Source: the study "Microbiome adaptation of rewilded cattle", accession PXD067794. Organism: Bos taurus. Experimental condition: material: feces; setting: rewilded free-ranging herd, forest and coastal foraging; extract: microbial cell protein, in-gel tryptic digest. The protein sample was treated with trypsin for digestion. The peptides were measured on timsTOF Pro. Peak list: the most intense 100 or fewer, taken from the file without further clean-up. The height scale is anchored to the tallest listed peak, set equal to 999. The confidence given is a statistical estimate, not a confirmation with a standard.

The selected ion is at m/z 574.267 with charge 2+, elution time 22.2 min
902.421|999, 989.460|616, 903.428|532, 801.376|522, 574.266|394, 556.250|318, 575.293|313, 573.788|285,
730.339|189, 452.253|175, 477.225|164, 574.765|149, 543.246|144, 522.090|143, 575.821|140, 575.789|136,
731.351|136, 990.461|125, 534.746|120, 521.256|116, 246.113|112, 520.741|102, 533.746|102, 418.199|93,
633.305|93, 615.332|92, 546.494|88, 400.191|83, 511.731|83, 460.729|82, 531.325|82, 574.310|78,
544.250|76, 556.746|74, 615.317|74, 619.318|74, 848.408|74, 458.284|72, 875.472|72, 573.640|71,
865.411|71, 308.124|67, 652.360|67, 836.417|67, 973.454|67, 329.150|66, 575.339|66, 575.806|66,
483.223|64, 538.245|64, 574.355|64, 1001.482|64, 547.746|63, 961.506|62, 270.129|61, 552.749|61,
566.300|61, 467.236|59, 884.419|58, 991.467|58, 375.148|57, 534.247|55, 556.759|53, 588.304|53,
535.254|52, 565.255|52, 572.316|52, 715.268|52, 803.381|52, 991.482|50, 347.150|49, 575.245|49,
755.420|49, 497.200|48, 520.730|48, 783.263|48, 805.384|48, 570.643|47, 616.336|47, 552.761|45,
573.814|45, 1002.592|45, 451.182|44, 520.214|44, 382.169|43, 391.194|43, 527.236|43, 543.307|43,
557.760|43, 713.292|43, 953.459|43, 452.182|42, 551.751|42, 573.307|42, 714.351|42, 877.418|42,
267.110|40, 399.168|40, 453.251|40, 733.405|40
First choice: [+57.0215]-TSTADYASFK (80%)
Measured neutral mass: 1146.519 Da
Assigned peaks:
* 246.113 = b2
* 329.150 = b3-H2O
* 347.150 = b3
* 400.191 = b4-H2O
* 418.199 = b4
* 451.182 = internal-TADY
* 452.253 = y4
* 565.255 = p-H2O++
* 574.266 = p++
* 574.765 = p++ isotope
* 615.317 = y5
* 730.339 = y6
* 801.376 = y7
* 884.419 = y8-H2O
* 902.421 = y8
* 903.428 = y8 isotope
* 989.460 = y9
* 990.461 = y9 isotope
* 991.467 = y9 2nd isotope